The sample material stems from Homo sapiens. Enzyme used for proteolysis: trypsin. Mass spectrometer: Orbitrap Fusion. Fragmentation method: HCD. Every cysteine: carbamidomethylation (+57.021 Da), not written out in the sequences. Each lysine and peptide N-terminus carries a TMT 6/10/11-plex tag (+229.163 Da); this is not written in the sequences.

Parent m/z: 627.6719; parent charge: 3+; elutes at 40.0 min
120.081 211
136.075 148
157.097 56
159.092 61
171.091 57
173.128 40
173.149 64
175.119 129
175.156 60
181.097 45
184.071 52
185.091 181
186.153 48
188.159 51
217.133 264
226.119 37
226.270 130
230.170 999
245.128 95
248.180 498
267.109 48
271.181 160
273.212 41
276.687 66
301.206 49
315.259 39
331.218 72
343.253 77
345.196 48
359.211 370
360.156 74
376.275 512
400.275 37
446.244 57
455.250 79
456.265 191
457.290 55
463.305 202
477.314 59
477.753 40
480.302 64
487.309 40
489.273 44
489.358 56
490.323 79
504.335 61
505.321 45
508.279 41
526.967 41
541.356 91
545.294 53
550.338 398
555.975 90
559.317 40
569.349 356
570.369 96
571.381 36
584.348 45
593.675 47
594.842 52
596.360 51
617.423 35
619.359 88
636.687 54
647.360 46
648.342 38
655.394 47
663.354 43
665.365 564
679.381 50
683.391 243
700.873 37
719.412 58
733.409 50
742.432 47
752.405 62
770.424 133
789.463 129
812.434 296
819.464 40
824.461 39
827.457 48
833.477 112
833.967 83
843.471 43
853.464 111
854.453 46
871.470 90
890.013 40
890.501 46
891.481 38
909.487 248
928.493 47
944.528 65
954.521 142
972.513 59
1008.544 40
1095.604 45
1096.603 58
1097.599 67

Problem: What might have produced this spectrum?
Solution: EPINSTTPFN[Deamidated]SSK (confidence 99%)

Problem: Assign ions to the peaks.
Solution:
120.081,imm(F)
217.133,internal PF-28
230.170,whole tag
245.128,internal PF
331.218,a1
359.211,b1
360.156,internal PFN[Deamidated]
376.275,y1
446.244,y6-18(2+)
455.250,y6(2+)
456.265,b2
463.305,y2
541.356,a3
550.338,y3
569.349,b3
647.360,y4-18
648.342,y4-17
655.394,a4
665.365,y4
683.391,b4
742.432,a5
752.405,b5-18
770.424,b5
812.434,y5
843.471,a6
853.464,b6-18
871.470,b6
891.481,y6-18
909.487,y6
944.528,a7
972.513,b7

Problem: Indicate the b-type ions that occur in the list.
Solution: b1, b2, b3, b4, b5, b6 and b7.